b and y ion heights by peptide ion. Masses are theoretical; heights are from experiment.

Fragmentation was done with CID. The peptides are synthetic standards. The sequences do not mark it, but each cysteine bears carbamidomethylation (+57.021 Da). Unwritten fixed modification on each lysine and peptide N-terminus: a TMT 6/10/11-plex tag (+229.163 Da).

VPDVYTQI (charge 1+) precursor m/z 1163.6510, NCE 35
329.24	11	b1
361.21	1	y3
426.29	2	b2
524.27	4	y4
541.32	100	b3
623.34	2	y5
640.39	58	b4
803.45	77	b5
835.42	97	y7
904.50	45	b6
1032.56	92	b7

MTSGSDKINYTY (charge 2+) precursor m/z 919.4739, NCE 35
361.21	12	b1
462.26	7	b2
549.29	6	b3
560.24	1	y4
583.32	16	b7 2+
606.31	3	b4
639.86	33	b8 2+
673.32	2	y5
688.85	3	y10 2+
693.34	3	b5
696.88	83	b9 2+
778.41	92	b10 2+
808.37	100	b6
828.94	62	b11 2+
1030.58	75	y6
1145.60	5	y7
1165.63	4	b7
1232.64	3	y8
1278.71	4	b8
1289.66	11	y9
1376.69	12	y10
1392.76	2	b9
1477.74	21	y11

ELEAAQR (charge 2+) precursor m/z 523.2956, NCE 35
175.12	25	y1
287.65	2	y5 2+
303.18	2	y2
359.21	33	b1
374.21	5	y3
445.25	86	y4
472.30	23	b2
574.29	18	y5
601.34	100	b3
672.38	67	b4
687.38	39	y6
743.41	68	b5
871.47	47	b6

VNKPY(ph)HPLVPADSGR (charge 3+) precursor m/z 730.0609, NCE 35
301.65	6	y6 2+
319.17	40	y3
329.24	6	b1
400.77	18	b3 2+
434.20	2	y4
443.28	8	b2
456.25	2	y9 2+
505.24	2	y5
524.78	3	y10 2+
570.81	9	b5 2+
602.29	48	y6
639.34	58	b6 2+
646.30	5	y11 2+
687.87	12	b7 2+
694.82	20	y12 2+
701.36	32	y7
744.41	40	b8 2+
793.95	75	b9 2+
800.54	14	b3
814.44	4	y8
842.47	1	b10 2+
873.45	9	y13 2+
877.99	3	b11 2+
911.49	54	y9
930.47	14	y14 2+
935.51	100	b12 2+
979.02	2	b13 2+
1007.53	6	b14 2+
1048.55	4	y10
1140.62	2	b5
1277.68	6	b6
1291.58	1	y11
1388.64	11	y12

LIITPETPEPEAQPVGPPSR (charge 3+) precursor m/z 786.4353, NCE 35
456.26	14	y4
513.28	29	y5
567.80	71	y11 2+
569.42	14	b3
612.35	29	y6
670.47	29	b4
680.85	100	y13 2+
709.40	57	y7
767.52	29	b5
951.48	14	y18 2+
997.61	71	b7
1134.59	29	y11
1223.71	29	b9